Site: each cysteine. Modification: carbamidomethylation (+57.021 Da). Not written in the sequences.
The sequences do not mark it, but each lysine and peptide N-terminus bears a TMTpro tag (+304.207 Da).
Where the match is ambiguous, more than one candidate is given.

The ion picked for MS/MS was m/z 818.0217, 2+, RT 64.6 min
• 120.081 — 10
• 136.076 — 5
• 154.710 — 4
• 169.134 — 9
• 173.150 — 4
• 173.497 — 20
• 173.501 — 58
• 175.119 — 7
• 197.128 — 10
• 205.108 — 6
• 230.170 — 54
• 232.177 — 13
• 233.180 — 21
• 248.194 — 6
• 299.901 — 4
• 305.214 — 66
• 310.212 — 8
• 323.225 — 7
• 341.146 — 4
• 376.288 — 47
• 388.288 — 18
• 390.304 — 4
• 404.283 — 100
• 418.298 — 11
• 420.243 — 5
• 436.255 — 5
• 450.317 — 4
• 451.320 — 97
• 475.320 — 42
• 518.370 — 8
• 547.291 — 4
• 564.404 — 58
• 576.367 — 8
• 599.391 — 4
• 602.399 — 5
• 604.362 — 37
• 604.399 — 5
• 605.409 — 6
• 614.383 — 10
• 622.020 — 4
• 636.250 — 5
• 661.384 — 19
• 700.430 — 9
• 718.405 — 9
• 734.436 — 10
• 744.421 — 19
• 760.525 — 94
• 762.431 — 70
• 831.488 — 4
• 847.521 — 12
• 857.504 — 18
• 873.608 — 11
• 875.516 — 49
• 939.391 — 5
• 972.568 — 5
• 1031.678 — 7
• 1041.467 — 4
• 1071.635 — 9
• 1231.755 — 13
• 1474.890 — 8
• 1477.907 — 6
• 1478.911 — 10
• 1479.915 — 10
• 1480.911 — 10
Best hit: VAEGTLPVLK, probability 0.99
Modifications: only the fixed ones | Theoretical neutral mass: 1634.0264 Da | Precursor error: +1.5 ppm | Explained intensity: 67% | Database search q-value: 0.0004 | Precursor neutral mass: 1634.029 Da | Stretches of unproven order: none
Interpreted peaks: 169.134 -> int PV-CO, 197.128 -> int PV, 305.214 -> intact tag, 310.212 -> int LPV, 376.288 -> a1, 404.283 -> b1, 451.320 -> y1, 475.320 -> b2, 564.404 -> y2, 576.367 -> a3, 604.362 -> b3, 661.384 -> b4, 734.436 -> a5, 744.421 -> b5-H2O, 760.525 -> y4, 762.431 -> b5, 847.521 -> a6, 857.504 -> b6-H2O, 873.608 -> y5, 875.516 -> b6, 972.568 -> b7, 1031.678 -> y7, 1071.635 -> b8, 1231.755 -> y9

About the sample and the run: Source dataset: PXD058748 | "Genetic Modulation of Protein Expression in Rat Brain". Sample from Rattus norvegicus. Protease used: trypsin. Mass spectrometer Orbitrap Fusion, fragmentation HCD.